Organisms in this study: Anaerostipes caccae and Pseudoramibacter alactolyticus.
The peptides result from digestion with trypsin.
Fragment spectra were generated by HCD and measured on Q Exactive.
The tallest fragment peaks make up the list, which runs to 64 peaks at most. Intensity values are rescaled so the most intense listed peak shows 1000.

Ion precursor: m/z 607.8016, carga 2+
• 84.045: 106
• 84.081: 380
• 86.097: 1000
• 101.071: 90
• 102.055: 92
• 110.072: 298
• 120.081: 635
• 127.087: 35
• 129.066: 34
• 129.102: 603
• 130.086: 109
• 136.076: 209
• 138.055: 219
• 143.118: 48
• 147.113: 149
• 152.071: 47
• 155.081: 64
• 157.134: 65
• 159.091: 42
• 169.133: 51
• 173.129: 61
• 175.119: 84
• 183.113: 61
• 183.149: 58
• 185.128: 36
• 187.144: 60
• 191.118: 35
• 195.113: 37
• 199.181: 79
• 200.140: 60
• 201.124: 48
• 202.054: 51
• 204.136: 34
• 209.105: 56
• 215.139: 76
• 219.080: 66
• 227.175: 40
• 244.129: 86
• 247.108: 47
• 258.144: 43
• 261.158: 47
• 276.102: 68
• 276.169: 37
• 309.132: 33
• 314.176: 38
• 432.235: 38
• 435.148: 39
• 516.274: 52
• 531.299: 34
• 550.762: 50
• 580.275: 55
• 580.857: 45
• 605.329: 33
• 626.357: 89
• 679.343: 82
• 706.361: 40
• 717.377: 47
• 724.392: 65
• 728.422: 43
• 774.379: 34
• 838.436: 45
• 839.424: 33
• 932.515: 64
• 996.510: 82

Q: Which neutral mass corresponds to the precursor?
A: 1213.589 Da, where the mass equals 2 times (m/z − 1.00728).

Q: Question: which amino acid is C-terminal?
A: It is lysine (K).

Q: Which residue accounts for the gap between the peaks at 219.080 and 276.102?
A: Observed 57.022, residue mass 57.021, matched to glycine (G).

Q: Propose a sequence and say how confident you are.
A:
1. AM[Oxidation]GFLVGQTM[Oxidation]K - 0.98

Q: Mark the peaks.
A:
86.097 → imm(L/I)
120.081 → imm(F)
129.102 → y1-H2O
84.081 → imm(K-NH3)
147.113 → y1
130.086 → y1-NH3
84.045 → imm(Q-NH3)
101.071 → imm(Q)
679.343 → y6
996.510 → y9
276.102 → b3
219.080 → b2
932.515 → y9-CH4SO
155.081 → b2-CH4SO
580.275 → y5
516.274 → y5-CH4SO

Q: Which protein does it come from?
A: Aspartyl/glutamyl-tRNA(Asn/Gln) amidotransferase subunit B (gatB, B0MG88, Anaerostipes caccae), residues 447 to 457.

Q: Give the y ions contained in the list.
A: y1, y5, y6 and y9.

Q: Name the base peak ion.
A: The signal at m/z 86.097 corresponds to imm(L/I), namely the immonium ion of leucine or isoleucine.